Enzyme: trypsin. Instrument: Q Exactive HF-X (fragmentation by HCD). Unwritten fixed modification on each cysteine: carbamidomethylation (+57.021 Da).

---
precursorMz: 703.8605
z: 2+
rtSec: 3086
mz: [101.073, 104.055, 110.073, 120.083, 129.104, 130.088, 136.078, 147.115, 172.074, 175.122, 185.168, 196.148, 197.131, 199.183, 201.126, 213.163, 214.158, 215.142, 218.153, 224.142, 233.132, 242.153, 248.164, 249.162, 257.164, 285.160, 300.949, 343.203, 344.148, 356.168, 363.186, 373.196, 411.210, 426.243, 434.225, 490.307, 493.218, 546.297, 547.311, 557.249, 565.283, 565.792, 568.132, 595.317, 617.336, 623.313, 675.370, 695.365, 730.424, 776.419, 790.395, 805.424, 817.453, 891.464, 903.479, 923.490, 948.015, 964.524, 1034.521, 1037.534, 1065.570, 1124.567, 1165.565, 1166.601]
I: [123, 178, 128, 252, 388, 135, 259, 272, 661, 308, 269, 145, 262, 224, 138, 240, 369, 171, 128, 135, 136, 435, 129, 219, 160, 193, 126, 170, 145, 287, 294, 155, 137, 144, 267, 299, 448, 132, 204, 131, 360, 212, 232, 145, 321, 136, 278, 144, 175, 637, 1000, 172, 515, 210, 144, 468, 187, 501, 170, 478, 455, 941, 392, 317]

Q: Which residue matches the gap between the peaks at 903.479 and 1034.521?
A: Observed difference: 131.042. Matching residue: methionine (M). Residue mass: 131.040.

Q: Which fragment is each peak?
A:
101.073 a1
104.055 imm M
120.083 imm F
175.122 y1
214.158 a2
224.142 b2-H2O
242.153 b2
356.168 b3-NH3
373.196 b3
565.283 y4
790.395 y6
903.479 y7
1034.521 y8
1165.565 y9

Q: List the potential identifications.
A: QIMMIPQNEFR
ID confidence: 0.99

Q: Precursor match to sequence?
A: The m/z should be 703.8496 in theory, so the error is +15.5 ppm.

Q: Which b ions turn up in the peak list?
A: b2 and b3.